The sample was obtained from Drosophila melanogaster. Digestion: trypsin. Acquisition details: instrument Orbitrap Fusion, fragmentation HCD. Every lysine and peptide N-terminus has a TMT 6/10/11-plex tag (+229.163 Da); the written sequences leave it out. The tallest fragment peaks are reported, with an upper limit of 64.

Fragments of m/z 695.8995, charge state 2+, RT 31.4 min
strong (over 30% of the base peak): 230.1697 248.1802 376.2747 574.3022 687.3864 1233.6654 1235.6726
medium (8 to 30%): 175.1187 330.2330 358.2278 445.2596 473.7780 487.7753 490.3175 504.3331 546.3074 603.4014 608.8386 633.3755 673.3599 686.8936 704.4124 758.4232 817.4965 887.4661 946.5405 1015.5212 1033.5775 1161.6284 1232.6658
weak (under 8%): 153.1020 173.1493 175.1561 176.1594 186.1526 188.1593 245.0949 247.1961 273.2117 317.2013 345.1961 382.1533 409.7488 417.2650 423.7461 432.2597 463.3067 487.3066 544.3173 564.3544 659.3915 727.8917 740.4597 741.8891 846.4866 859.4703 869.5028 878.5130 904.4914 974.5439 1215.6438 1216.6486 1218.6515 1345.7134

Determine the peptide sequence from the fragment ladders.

Charge 2+ and m/z 695.8995 put the neutral mass of the precursor at 1389.784 Da.

y ladder from the C-terminus, baseline water + proton = 19.018:
y1 376.2747: +357.2569 = K(+229.16)
y2 504.3331: +128.0584 = Q
y3 633.3755: +129.0424 = E
y4 704.4124: +71.0369 = A
y5 817.4965: +113.0841 = L/I
y6 946.5405: +129.0440 = E
y7 1033.5775: +87.0370 = S
What is left from the last y ion to MH+: 357.21 = Q with the terminal +229.16

The b series goes from the N-terminus, and its starting value is a proton (1.007):
b1 358.2278: +357.2205 = Q with the terminal +229.16
b2 445.2596: +87.0318 = S
b3 574.3022: +129.0426 = E
b4 687.3864: +113.0842 = L/I
b5 758.4232: +71.0368 = A
b6 887.4661: +129.0429 = E
b7 1015.5212: +128.0551 = Q
From the final b ion to the whole peptide (MH+ minus water): 357.26 = K(+229.16)

The spectrum matches QSEIAEQK, whose calculated mass is 1389.787 Da. Note that the steps do not separate L from I.

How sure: secure
Peak identities: 376.2747 -> y_1; 504.3331 -> y_2; 633.3755 -> y_3; 704.4124 -> y_4; 817.4965 -> y_5; 946.5405 -> y_6; 473.7780 -> y_6^2; 1033.5775 -> y_7; 358.2278 -> b_1; 445.2596 -> b_2; 574.3022 -> b_3; 687.3864 -> b_4; 758.4232 -> b_5; 887.4661 -> b_6; 1015.5212 -> b_7; 487.3066 -> y_2-NH3; 330.2330 -> a_1; 417.2650 -> a_2; 546.3074 -> a_3; 659.3915 -> a_4; 859.4703 -> a_6; 686.8936 -> precursor-H2O^2; 230.1697 -> cleaved tag